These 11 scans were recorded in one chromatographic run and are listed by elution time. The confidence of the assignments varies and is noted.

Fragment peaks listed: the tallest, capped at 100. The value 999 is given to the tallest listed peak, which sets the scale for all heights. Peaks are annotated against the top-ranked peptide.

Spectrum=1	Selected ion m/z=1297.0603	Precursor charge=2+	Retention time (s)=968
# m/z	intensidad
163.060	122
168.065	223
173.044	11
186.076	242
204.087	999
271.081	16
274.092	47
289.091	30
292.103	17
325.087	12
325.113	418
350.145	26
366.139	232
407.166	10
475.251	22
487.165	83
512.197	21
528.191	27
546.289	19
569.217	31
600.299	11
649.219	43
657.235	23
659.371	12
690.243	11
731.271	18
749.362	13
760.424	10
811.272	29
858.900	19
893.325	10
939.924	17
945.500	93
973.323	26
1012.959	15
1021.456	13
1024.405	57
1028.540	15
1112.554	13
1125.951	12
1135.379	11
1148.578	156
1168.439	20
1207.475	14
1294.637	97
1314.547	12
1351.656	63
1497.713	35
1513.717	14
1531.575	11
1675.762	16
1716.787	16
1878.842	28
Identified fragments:
  204.087 HexNAc oxonium
  186.076 HexNAc-H2O oxonium
  366.139 HexHexNAc oxonium
  168.065 HexNAc-2H2O oxonium
  1148.578 Y1
  1294.637 Y1+Fuc
  945.500 Y0
  1351.656 Y2
  1497.713 Y2+Fuc
  528.191 Hex2HexNAc oxonium
  475.251 y4
  512.197 HexHexNAcFuc oxonium
  546.289 y5
  1675.762 Y4
  1513.717 Y3
  749.362 Y2+Fuc++
  659.371 y6
  600.299 b6
  760.424 y7
Shortlist:
  NATLAEQAK plus an N-glycan near 1648 Da; its composition is open, 90%

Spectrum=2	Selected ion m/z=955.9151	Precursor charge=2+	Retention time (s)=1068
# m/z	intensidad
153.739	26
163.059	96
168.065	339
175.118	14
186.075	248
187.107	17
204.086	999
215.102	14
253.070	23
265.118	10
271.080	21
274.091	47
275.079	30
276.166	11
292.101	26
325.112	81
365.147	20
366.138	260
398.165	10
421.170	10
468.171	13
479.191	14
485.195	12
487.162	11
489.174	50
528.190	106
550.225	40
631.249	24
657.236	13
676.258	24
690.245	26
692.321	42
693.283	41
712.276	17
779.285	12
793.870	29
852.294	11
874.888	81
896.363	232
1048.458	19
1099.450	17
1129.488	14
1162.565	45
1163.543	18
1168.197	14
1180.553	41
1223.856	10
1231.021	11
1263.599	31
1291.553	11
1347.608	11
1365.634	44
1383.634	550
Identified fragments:
  204.086 HexNAc oxonium
  1383.634 Y1
  168.065 HexNAc-2H2O oxonium
  366.138 HexHexNAc oxonium
  186.075 HexNAc-H2O oxonium
  528.190 Hex2HexNAc oxonium
  874.888 Y3++
  692.321 Y1++
  1180.553 Y0
  793.870 Y2++
  175.118 y1
  276.166 y2
  421.170 b3
  265.118 a2
Shortlist:
  YEQLQNETR carrying about 730 Da of N-glycan of unsettled composition, 90%

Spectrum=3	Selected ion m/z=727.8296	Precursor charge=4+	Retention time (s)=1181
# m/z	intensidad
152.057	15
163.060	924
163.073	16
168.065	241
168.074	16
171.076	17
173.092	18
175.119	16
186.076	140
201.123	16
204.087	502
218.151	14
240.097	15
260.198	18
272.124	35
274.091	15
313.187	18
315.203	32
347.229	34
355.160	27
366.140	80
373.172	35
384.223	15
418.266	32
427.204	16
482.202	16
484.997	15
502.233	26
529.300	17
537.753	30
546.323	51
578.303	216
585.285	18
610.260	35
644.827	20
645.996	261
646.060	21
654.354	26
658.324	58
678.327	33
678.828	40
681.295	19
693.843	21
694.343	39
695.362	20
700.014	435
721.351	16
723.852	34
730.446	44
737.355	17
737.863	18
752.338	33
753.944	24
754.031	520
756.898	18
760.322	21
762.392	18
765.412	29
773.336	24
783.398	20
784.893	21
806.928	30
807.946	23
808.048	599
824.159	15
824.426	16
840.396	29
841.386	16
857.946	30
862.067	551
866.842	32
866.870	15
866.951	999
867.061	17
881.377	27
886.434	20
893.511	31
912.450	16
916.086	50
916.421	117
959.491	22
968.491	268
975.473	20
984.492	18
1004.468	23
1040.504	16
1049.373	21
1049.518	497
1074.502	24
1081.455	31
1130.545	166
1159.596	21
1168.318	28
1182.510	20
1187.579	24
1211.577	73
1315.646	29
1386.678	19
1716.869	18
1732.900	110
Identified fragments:
  866.951 Y1++
  808.048 Y5+++
  754.031 Y4+++
  204.087 HexNAc oxonium
  1049.518 Y3++
  700.014 Y3+++
  968.491 Y2++
  645.996 Y2+++
  168.065 HexNAc-2H2O oxonium
  578.303 Y1+++
  1130.545 Y4++
  186.076 HexNAc-H2O oxonium
  1732.900 Y1
  366.140 HexHexNAc oxonium
  1211.577 Y5++
  546.323 y5
  730.446 y7
  347.229 y3
  418.266 y4
  893.511 y8
  765.412 Y0++
  260.198 y2
  313.187 internal ALQ
  984.492 b8
  529.300 y5-NH3
  427.204 b7-H2O++
  201.123 y4-NH3++
  384.223 internal ALQA
Shortlist:
  RN[Glycan:HexNAc2Hex6]QTHYALQASLK, 90%
Chemical formula: C118H194N24O60

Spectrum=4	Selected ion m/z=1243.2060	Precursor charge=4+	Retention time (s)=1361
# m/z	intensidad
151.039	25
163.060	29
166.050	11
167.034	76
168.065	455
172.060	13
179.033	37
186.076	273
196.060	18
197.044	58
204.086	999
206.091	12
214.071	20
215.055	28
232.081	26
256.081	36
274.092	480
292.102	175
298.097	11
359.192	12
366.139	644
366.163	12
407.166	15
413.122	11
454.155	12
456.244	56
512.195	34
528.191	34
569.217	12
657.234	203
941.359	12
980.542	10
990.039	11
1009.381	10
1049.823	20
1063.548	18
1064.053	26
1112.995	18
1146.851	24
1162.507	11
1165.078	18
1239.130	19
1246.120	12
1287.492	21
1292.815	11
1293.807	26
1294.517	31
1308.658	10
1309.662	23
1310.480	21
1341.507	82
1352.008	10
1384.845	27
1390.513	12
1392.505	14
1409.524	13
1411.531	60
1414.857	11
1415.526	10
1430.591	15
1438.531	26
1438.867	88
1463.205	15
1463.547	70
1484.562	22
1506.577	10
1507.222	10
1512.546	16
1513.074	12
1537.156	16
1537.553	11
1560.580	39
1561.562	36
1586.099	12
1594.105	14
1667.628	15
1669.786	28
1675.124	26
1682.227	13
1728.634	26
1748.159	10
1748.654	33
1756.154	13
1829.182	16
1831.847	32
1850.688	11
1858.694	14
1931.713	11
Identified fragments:
  204.086 HexNAc oxonium
  366.139 HexHexNAc oxonium
  274.092 NeuAc-H2O oxonium
  168.065 HexNAc-2H2O oxonium
  186.076 HexNAc-H2O oxonium
  657.234 HexHexNAcNeuAc oxonium
  292.102 NeuAc oxonium
  1411.531 Y1++
  456.244 y4
  528.191 Hex2HexNAc oxonium
  512.195 HexHexNAcFuc oxonium
  1675.124 Y4++
  1484.562 Y1+Fuc++
  1430.591 y12
  407.166 internal GDHP
  1594.105 Y3++
  1756.154 Y5++
  1513.074 Y2++
  941.359 Y1+++
  359.192 y3
  1586.099 Y2+Fuc++
  413.122 b3
  990.039 Y1+Fuc+++
  298.097 b2
Shortlist:
  HC[Carbamidomethyl]DGN[Glycan:HexNAc4Hex5Fuc1NeuAc2]VSSC[Carbamidomethyl]GDHPSEGC[Carbamidomethyl]FC[Carbamidomethyl]PPDK, 90%
Chemical formula: C193H297N39O105S4

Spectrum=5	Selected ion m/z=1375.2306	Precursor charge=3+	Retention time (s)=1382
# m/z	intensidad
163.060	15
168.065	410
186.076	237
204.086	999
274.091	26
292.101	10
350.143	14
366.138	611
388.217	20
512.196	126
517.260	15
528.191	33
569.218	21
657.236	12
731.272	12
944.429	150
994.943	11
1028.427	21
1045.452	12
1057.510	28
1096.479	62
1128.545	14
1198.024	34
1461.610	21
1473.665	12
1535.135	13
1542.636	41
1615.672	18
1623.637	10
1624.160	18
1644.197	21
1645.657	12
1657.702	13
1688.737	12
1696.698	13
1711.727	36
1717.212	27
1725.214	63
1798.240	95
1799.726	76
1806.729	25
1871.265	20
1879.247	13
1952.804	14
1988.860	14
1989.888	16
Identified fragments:
  204.086 HexNAc oxonium
  366.138 HexHexNAc oxonium
  168.065 HexNAc-2H2O oxonium
  186.076 HexNAc-H2O oxonium
  944.429 y9
  512.196 HexHexNAcFuc oxonium
  1096.479 Y1++
  1198.024 Y2++
  528.191 Hex2HexNAc oxonium
  1057.510 y10
  1028.427 b9-NH3
  388.217 y4
  517.260 y5
  1988.860 Y0
  1128.545 y11
  1473.665 y14
  1688.737 y16
  1045.452 b9
  994.943 Y0++
Shortlist:
  WNNTGC[Carbamidomethyl]QALPSQDEGPSK carrying about 2134 Da of N-glycan of unsettled composition, taking the precursor as the M+1 isotope peak, 90%

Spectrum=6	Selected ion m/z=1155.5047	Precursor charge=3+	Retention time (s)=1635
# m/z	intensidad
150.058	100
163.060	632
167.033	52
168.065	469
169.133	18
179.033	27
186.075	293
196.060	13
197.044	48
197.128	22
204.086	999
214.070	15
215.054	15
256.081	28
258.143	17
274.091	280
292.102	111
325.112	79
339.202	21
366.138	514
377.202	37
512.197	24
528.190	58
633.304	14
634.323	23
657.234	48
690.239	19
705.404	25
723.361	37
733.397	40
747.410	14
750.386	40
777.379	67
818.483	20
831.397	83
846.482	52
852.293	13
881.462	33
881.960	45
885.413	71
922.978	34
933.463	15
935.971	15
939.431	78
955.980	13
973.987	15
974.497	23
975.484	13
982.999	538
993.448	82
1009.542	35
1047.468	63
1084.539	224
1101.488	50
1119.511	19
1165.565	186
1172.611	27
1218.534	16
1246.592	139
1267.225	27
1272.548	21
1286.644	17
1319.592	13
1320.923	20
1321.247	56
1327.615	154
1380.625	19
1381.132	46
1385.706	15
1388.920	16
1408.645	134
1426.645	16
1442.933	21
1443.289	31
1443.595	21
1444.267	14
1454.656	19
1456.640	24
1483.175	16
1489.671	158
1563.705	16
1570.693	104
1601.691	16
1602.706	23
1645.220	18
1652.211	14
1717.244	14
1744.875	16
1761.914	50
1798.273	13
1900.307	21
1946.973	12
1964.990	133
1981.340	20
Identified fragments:
  204.086 HexNAc oxonium
  982.999 Y1++
  366.138 HexHexNAc oxonium
  168.065 HexNAc-2H2O oxonium
  186.075 HexNAc-H2O oxonium
  1084.539 Y2++
  1165.565 Y3++
  1327.615 Y5++
  1246.592 Y4++
  1964.990 Y1
  831.397 Y4+++
  885.413 Y5+++
  777.379 Y3+++
  528.190 Hex2HexNAc oxonium
  846.482 b8
  1761.914 Y0
  881.960 Y0++ iso1
  733.397 b7
  723.361 Y2+++
  377.202 y3
  1009.542 b9
  881.462 Y0++
  1172.611 b10
  705.404 a7
  197.128 b2
  339.202 internal PLQ
  818.483 a8
  169.133 a2
  1286.644 b11
  258.143 y2-H2O
  1385.706 b12
Shortlist:
  VPLQSAHLYYNVTEK carrying about 1703 Da of N-glycan of unsettled composition, 90%

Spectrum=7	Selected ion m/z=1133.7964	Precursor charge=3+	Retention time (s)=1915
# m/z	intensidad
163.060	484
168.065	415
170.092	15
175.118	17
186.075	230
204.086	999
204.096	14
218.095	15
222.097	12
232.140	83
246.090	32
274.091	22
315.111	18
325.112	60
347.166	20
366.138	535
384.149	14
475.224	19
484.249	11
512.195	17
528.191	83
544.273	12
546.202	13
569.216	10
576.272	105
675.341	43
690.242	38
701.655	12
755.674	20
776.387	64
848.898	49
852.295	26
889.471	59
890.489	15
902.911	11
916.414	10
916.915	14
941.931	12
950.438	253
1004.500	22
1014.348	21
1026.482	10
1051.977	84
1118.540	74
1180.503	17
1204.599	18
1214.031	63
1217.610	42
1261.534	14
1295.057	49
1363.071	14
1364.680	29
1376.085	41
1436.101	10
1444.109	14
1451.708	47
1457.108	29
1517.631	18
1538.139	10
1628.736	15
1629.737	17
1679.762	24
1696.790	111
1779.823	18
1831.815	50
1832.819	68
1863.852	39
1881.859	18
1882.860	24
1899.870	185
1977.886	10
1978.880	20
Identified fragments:
  204.086 HexNAc oxonium
  366.138 HexHexNAc oxonium
  168.065 HexNAc-2H2O oxonium
  950.438 Y1++
  186.075 HexNAc-H2O oxonium
  1899.870 Y1
  1696.790 Y0
  576.272 y5
  1051.977 Y2++
  528.191 Hex2HexNAc oxonium
  232.140 y2
  1118.540 y10
  776.387 y7
  1214.031 Y4++
  889.471 y8
  848.898 Y0++
  1295.057 Y5++
  1451.708 y13
  675.341 y6
  1217.610 y11
  246.090 b2
  1364.680 y12
  1004.500 y9
  755.674 Y3+++
  347.166 y3
  475.224 y4
  315.111 b3-H2O
  175.118 y1
  218.095 a2
  701.655 Y2+++
Shortlist:
  NMSFVNDLTVTQDGR with an N-glycan of about 1703 Da, composition not settled, 90%

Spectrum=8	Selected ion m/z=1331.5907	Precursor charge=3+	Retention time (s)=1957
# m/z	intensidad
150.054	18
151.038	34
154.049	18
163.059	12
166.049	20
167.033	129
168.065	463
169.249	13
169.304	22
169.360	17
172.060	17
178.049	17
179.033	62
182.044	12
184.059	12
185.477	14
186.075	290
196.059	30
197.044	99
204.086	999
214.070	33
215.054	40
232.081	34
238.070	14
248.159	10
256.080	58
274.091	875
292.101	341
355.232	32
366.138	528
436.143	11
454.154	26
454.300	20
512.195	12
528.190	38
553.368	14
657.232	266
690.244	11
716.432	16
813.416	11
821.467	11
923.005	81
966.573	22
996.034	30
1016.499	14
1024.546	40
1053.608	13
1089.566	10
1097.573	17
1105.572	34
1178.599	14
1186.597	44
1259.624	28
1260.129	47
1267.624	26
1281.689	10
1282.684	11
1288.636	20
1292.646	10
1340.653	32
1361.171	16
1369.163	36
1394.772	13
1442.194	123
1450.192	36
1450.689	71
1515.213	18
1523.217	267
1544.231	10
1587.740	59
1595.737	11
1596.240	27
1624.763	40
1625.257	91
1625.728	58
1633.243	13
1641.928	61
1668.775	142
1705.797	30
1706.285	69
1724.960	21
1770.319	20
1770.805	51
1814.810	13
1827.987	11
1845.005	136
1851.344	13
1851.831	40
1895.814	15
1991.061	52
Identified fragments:
  204.086 HexNAc oxonium
  274.091 NeuAc-H2O oxonium
  366.138 HexHexNAc oxonium
  168.065 HexNAc-2H2O oxonium
  292.101 NeuAc oxonium
  186.075 HexNAc-H2O oxonium
  657.232 HexHexNAcNeuAc oxonium
  1845.005 Y1
  923.005 Y1++
  1641.928 Y0
  1991.061 Y1+Fuc
  1186.597 Y4++
  1024.546 Y2++
  528.190 Hex2HexNAc oxonium
  1105.572 Y3++
  355.232 b3
  996.034 Y1+Fuc++
  1267.624 Y5++
  966.573 b8
  454.300 b4
  1097.573 Y2+Fuc++
  716.432 b6
  553.368 b5
  1394.772 b12
  1053.608 b9
  512.195 HexHexNAcFuc oxonium
  1282.684 b11 iso1
  813.416 y7
  821.467 Y0++
  1281.689 b11
  1089.566 y9
  248.159 y2
Shortlist:
  LLQVVYLHSNN[Glycan:HexNAc4Hex5Fuc1NeuAc2]ITK, 90%
Chemical formula: C165H270N26O86

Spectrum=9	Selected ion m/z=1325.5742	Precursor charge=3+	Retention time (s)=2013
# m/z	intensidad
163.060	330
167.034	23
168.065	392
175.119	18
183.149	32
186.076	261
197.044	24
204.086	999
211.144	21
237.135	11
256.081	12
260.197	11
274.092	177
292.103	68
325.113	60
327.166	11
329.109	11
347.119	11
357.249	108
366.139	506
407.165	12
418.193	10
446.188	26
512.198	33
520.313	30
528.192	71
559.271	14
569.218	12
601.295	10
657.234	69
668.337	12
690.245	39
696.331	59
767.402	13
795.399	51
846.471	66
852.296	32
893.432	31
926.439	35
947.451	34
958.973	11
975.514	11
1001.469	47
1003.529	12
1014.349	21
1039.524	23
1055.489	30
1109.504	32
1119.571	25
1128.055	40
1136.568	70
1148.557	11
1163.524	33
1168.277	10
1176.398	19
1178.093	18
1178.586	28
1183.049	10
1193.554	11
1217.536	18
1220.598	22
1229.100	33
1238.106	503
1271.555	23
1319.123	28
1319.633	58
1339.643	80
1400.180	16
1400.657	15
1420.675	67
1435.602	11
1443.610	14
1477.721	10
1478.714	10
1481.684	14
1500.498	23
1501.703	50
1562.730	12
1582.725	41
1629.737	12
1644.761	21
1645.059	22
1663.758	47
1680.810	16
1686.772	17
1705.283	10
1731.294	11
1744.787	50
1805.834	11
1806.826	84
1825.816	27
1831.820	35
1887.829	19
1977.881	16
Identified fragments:
  204.086 HexNAc oxonium
  366.139 HexHexNAc oxonium
  1238.106 Y1++
  168.065 HexNAc-2H2O oxonium
  186.076 HexNAc-H2O oxonium
  357.249 y3
  1339.643 Y2++
  528.192 Hex2HexNAc oxonium
  1136.568 Y0++
  1420.675 Y3++
  846.471 y8
  696.331 b7
  795.399 b8
  1501.703 Y4++
  1001.469 Y4+++
  1663.758 b17-H2O
  1582.725 Y5++
  926.439 b9
  947.451 Y3+++
  183.149 internal PI-CO
  893.432 Y2+++
  1055.489 Y5+++
  520.313 y4
  446.188 b5
  1119.571 y11
  1039.524 b10
  211.144 internal PI
  559.271 b6
  767.402 a8
  668.337 a7
  327.166 internal PTGA
  347.119 b4
  975.514 y9
  1193.554 b12-NH3
  237.135 internal HV
  329.109 b4-H2O
  260.197 y2
  418.193 a5
Shortlist:
  DSSGVIHVMLNGSEPTGAYPIK with an N-glycan of about 1703 Da, composition not settled, 90%

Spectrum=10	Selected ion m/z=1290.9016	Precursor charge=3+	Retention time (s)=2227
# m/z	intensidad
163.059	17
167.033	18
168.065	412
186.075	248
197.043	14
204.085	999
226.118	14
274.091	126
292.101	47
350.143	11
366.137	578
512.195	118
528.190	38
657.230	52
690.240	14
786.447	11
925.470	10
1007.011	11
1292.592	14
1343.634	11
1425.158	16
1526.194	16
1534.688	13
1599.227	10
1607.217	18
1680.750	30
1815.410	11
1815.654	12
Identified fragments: -
Shortlist: no peptide assigned

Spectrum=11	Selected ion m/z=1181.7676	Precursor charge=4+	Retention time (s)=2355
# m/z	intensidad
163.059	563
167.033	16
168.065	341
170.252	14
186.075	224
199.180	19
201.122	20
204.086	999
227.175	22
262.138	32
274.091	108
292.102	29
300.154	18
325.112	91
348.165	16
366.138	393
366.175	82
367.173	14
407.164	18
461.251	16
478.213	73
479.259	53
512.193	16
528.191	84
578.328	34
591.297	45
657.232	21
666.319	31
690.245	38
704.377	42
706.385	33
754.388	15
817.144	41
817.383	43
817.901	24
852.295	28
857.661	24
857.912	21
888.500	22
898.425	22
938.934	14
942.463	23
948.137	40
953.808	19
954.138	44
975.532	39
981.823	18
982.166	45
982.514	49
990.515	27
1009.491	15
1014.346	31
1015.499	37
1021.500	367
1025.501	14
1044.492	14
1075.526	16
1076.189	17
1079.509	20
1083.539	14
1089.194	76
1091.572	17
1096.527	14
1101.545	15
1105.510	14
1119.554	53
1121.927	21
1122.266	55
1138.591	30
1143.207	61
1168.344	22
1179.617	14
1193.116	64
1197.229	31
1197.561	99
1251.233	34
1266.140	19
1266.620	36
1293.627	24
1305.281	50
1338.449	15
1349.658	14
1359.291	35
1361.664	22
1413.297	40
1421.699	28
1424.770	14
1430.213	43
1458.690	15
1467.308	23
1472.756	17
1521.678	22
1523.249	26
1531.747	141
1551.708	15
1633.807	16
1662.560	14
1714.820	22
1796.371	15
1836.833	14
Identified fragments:
  204.086 HexNAc oxonium
  366.138 HexHexNAc oxonium
  1021.500 Y1+++
  168.065 HexNAc-2H2O oxonium
  186.075 HexNAc-H2O oxonium
  1531.747 Y1++
  1197.561 Y4+++ iso1
  528.191 Hex2HexNAc oxonium
  366.175 b3
  1089.194 Y2+++
  478.213 y4
  1143.207 Y3+++
  1119.554 b9
  479.259 b4
  591.297 y5
  954.138 Y0+++ iso1
  1430.213 Y0++
  704.377 y6
  817.144 Y2++++
  975.532 y9
  578.328 b5
  706.385 b6
  262.138 y2
  666.319 b11++
  1197.229 Y4+++
  1138.591 y10
  990.515 b8
  857.661 Y3++++
  888.500 y8
  227.175 internal LL
  857.912 Y3++++ iso1
  201.122 a2
  953.808 Y0+++
  199.180 internal LL-CO
  348.165 b3-H2O
  461.251 b4-H2O
  1101.545 b9-H2O
Shortlist:
  EVHLVQFHEPDIYNYSALLLSEDK with an N-glycan of about 1865 Da, composition not settled, 90%

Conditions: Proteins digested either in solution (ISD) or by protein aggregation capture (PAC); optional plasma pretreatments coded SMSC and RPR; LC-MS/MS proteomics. Protein cleavage by trypsin. MS/MS fragmentation: HCD.